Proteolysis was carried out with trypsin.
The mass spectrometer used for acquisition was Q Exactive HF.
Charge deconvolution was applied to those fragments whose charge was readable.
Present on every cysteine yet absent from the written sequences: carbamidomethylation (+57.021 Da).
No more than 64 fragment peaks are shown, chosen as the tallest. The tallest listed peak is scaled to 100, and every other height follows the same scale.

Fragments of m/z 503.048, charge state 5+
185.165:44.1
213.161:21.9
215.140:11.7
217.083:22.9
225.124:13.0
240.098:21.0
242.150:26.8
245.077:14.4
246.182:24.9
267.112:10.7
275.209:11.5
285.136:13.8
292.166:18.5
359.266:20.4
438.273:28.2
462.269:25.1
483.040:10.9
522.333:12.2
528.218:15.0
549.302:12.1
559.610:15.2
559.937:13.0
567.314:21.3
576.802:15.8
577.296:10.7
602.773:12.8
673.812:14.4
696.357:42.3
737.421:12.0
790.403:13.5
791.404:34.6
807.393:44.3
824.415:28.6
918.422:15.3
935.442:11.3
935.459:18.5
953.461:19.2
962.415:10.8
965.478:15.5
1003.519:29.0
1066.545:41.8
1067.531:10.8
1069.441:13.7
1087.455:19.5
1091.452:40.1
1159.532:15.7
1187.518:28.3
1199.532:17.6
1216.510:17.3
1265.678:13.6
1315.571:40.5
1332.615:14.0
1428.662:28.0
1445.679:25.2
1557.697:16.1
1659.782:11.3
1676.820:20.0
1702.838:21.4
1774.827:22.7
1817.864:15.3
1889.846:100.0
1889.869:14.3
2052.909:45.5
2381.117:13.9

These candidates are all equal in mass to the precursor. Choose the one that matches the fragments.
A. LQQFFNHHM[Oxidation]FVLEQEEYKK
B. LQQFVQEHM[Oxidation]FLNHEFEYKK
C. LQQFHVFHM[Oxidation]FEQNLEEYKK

Chosen: A (LQQFFNHHM[Oxidation]FVLEQEEYKK).

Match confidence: secure
Labelled peaks: 807.393: y6-NH3; 696.357: y5; 1066.545: y8; 824.415: y6; 438.273: y3; 1428.662: b11-NH3; 242.150: b2; 1445.679: b11; 567.314: y4; 953.461: y7; 1199.532: b9; 673.812: b10^2+; 2381.117: y18-NH3; 225.124: b2-NH3; 549.302: y4-H2O; 275.209: y2; 935.442: y7-H2O